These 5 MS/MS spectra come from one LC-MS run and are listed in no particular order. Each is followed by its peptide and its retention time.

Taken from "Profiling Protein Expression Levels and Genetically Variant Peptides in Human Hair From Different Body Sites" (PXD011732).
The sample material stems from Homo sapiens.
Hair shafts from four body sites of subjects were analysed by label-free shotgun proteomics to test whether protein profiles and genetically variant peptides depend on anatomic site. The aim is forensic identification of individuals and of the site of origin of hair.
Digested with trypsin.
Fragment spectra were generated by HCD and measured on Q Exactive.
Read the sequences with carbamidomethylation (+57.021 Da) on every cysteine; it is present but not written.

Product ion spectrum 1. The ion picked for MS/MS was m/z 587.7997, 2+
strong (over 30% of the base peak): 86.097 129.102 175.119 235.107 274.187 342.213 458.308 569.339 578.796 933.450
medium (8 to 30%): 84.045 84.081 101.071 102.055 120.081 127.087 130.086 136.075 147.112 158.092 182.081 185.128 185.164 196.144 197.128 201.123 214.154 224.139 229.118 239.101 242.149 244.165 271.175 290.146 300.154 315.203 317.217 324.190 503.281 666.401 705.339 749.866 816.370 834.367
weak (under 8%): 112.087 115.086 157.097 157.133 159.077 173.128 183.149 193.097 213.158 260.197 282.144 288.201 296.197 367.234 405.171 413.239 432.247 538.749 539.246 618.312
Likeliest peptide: QLVESDAN[Deamidated]GLK, 99%
Peak identities: y(1) (147.112), y(2) (260.197), y(3) (317.217), y(4) (432.247), y(5) (503.281), y(6) (618.312), y(7) (705.339), y(9) (933.450), b(2) (242.149), y(1)-H2O (129.102), y(1)-NH3 (130.086), y(8)-H2O (816.370), b(2)-H2O (224.139), b(3)-NH3 (324.190), a(1) (101.071), a(2) (214.154), parent-H2O(2+) (578.796), E-H2O immonium (84.045), K-NH3 immonium (84.081), L/I immonium (86.097), E immonium (102.055)
tR = 39.7 min

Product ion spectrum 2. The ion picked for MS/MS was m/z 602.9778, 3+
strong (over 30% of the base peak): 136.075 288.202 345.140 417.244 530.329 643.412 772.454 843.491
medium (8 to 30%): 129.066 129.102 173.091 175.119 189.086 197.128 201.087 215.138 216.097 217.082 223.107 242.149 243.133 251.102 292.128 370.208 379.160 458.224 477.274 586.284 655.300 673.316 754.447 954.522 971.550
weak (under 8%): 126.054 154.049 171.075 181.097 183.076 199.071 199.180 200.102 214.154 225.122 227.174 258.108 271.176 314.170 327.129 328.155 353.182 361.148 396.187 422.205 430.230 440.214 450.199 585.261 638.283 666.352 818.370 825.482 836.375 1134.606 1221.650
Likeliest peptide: SEQLQSYQAEIIELR, 99%
Peak identities: y(1) (175.119), y(2) (288.202), y(3) (417.244), y(4) (530.329), y(5) (643.412), y(6) (772.454), y(7) (843.491), y(8) (971.550), y(9) (1134.606), y(10) (1221.650), b(2) (217.082), b(3) (345.140), b(4) (458.224), b(5) (586.284), b(6) (673.316), b(7) (836.375), y(2)-NH3 (271.176), y(6)-H2O (754.447), y(7)-H2O (825.482), y(8)-NH3 (954.522), y(8)-H2O(2+) (477.274), y(11)-H2O(2+) (666.352), b(2)-H2O (199.071), b(3)-H2O (327.129), b(4)-H2O (440.214), b(6)-H2O (655.300), b(7)-H2O (818.370), a(2) (189.086), a(4) (430.230), internal AE-CO (173.091), internal AE-H2O (183.076), internal II-CO (199.180), internal QA (200.102), internal AE (201.087), internal QL-CO (214.154), internal EI-CO (215.138), internal QS (216.097), internal SY-CO (223.107), internal EI-H2O (225.122), internal II (227.174), internal QL (242.149), internal EI (243.133), internal SY (251.102), internal EQ (258.108), internal YQ (292.128), internal AEI (314.170), internal QSY-H2O (361.148), internal QLQ (370.208), internal QSY (379.160), internal SYQA (450.199), Y immonium (136.075)
tR = 79.0 min

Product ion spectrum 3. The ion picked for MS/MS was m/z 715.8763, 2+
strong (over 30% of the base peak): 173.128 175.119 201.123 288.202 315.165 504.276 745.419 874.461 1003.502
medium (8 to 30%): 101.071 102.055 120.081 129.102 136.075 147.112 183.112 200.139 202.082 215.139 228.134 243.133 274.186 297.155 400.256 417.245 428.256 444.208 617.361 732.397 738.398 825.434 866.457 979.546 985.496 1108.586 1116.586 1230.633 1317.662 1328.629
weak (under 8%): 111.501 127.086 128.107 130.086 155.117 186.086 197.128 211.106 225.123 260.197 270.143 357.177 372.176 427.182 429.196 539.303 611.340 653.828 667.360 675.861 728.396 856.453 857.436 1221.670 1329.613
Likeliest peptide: ISNLEEQLSEIR, 99%
Peak identities: y(1) (175.119), y(2) (288.202), y(3) (417.245), y(4) (504.276), y(5) (617.361), y(6) (745.419), y(7) (874.461), y(8) (1003.502), y(9) (1116.586), y(10) (1230.633), y(11) (1317.662), b(2) (201.123), b(3) (315.165), y(6)-NH3 (728.396), y(7)-H2O (856.453), y(7)-NH3 (857.436), y(8)-H2O (985.496), b(2)-H2O (183.112), b(3)-H2O (297.155), a(2) (173.128), internal NL-CO (200.139), internal SN (202.082), internal LE-CO (215.139), internal LE-H2O (225.123), internal NL (228.134), internal LE (243.133), internal NLE (357.177), internal LEE (372.176), internal SNLE (444.208), Q immonium (101.071), E immonium (102.055)
tR = 74.8 min

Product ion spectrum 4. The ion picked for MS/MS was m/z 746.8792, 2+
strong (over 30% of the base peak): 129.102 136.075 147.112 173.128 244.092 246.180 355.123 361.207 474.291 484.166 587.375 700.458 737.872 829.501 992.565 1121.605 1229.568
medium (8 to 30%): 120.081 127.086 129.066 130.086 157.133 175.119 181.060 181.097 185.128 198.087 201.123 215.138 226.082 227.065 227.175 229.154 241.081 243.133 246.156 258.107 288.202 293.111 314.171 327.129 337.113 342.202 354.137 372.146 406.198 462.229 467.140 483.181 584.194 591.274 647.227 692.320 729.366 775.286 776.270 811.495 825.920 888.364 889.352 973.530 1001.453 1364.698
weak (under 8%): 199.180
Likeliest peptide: QN[Deamidated]QEYEILLDVK, 99%
Peak identities: y(1) (147.112), y(2) (246.180), y(3) (361.207), y(4) (474.291), y(5) (587.375), y(6) (700.458), y(7) (829.501), y(8) (992.565), y(9) (1121.605), y(11) (1364.698), b(2) (244.092), b(3) (372.146), y(1)-H2O (129.102), y(1)-NH3 (130.086), y(2)-NH3 (229.154), y(7)-H2O (811.495), b(2)-H2O (226.082), b(2)-NH3 (227.065), b(3)-H2O (354.137), b(3)-NH3 (355.123), b(4)-H2O (483.181), b(4)-NH3 (484.166), b(5)-NH3 (647.227), b(6)-H2O (775.286), b(6)-NH3 (776.270), b(7)-H2O (888.364), b(7)-NH3 (889.352), b(8)-H2O (1001.453), b(10)-H2O (1229.568), parent-H2O(2+) (737.872), internal IL-CO (199.180), internal EI-CO (215.138), internal IL (227.175), internal EI (243.133), internal QE (258.107), internal EY (293.111), internal LLD (342.202), internal YEI (406.198), Y immonium (136.075)
tR = 80.4 min

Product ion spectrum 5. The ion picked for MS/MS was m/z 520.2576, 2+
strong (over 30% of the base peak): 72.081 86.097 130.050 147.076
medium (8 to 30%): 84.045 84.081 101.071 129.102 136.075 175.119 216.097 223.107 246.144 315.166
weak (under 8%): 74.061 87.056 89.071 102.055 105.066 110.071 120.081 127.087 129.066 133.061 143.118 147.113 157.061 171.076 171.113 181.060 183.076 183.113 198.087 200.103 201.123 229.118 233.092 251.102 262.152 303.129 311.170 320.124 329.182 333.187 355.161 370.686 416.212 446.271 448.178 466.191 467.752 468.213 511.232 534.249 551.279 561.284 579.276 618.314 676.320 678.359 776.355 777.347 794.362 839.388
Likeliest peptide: YSSQLSQVQ, 98%
Peak identities: y(1) (147.076), y(2) (246.144), b(2) (251.102), b(4) (466.191), b(5) (579.276), b(7) (794.362), y(1)-H2O (129.066), y(1)-NH3 (130.050), y(2)-NH3 (229.118), b(2)-H2O (233.092), b(3)-H2O (320.124), b(4)-H2O (448.178), b(7)-H2O (776.355), a(2) (223.107), a(5) (551.279), internal LS-H2O (183.113), internal SQ-H2O (198.087), internal LS (201.123), internal SQ (216.097), internal SSQ (303.129), internal SQL-H2O (311.170), internal SQV (315.166), internal SQL (329.182), internal SSQL (416.212), V immonium (72.081), Q-NH3 immonium (84.045), L/I immonium (86.097), Q immonium (101.071), Y immonium (136.075)
tR = 34.1 min